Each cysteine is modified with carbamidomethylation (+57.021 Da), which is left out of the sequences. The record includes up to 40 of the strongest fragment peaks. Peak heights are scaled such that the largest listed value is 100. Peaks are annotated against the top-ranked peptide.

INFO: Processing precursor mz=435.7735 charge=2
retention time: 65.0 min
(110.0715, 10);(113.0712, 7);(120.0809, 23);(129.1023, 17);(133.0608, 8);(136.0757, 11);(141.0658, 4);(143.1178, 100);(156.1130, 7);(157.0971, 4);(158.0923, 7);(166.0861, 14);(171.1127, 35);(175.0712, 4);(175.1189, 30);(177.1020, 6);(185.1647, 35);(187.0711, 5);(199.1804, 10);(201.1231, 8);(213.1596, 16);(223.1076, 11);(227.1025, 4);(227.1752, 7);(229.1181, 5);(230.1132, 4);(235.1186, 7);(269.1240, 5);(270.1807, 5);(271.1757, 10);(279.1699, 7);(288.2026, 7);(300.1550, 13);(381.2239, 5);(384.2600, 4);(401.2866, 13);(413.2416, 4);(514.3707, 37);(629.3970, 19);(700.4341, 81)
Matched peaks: {"y1": 175.1189, "y2": 288.2026, "y3": 401.2866, "y4": 514.3707, "y5": 629.3970, "y6": 700.4341, "b2": 171.1127, "y1-NH3": 158.0923, "y2-NH3": 271.1757, "y3-NH3": 384.2600, "a2": 143.1178, "int(AD)": 187.0711, "int(IL-CO)": 199.1804, "int(DI-CO)": 201.1231, "int(IL)": 227.1752, "int(DI)": 229.1181, "int(ADI)": 300.1550, "int(ADIL)": 413.2416}
Sequence: AVADILLR
Confidence: 99%
PTMs: none
Mass error: -1.2 ppm
Intensity explained: 65%
Bond coverage: 6 of 7
Species: Brugia malayi
Order not fixed by the main ion series: A1-V2

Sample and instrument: This one is from Brugia malayi. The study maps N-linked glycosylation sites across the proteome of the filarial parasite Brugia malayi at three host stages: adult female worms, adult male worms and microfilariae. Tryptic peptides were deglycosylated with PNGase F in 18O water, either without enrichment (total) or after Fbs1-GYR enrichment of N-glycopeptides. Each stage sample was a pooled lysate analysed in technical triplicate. Experimental condition: material: microfilariae; time: microfilariae; treatment: PNGase F deglycosylation in 18O water; extract: total tryptic peptides (no enrichment). The enzyme used for digestion was trypsin. Fragmentation by HCD; spectra measured on Q Exactive.